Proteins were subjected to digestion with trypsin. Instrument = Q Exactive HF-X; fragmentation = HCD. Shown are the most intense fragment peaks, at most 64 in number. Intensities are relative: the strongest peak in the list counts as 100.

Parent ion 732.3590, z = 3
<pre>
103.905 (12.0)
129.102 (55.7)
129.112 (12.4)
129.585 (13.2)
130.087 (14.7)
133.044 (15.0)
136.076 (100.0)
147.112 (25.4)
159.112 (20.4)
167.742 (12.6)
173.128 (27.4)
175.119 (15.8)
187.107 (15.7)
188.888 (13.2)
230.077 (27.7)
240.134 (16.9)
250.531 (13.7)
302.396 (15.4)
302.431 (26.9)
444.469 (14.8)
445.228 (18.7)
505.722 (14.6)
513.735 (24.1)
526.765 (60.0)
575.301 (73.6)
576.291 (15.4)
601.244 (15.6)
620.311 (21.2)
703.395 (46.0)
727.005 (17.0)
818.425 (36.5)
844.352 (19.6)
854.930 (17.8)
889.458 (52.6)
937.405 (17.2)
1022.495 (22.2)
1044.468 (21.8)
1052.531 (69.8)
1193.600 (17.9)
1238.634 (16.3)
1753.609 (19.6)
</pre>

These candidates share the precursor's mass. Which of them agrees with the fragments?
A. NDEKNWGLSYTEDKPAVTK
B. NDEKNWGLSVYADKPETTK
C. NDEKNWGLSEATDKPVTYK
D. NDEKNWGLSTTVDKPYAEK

Candidate B. Matched b and y ions by option: 7 for A, 14 for B, 7 for C and 7 for D.

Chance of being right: 99%
Matched peaks: 147.11: y1, 575.30: y5, 703.40: y6, 818.43: y7, 889.46: y8, 445.23: y8²⁺, 1052.53: y9, 526.77: y9²⁺, 576.29: y10²⁺, 1238.63: y11, 854.93: y15²⁺, 230.08: b2, 844.35: b7, 1044.47: b9, 129.10: y1-H2O, 130.09: y1-NH3, 513.74: b9-H2O²⁺, 159.11: internal-SV-CO, 187.11: internal-SV, 136.08: Imm-Y